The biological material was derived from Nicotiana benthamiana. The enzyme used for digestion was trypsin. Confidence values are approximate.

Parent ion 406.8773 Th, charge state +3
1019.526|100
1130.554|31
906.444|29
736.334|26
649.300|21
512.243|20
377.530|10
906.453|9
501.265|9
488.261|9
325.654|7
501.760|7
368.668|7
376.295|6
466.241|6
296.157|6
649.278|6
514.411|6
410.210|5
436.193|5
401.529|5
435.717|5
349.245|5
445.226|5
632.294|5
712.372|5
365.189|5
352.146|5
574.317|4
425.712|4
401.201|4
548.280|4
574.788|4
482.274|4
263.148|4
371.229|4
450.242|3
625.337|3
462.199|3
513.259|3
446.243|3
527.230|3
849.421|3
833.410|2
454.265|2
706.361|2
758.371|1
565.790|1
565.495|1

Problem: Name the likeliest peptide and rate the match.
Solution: AQLGLSHSYSR, 99%

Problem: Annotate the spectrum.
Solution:
296.157,b3-NH3
368.668,y6(2+)
371.229,int. LGLS
401.201,precursor-NH3(3+)
501.265,y9-H2O(2+)
501.760,y9-NH3(2+)
512.243,y4
565.790,y10-NH3(2+)
649.300,y5
736.334,y6
849.421,y7
906.444,y8
1019.526,y9
1130.554,y10-NH3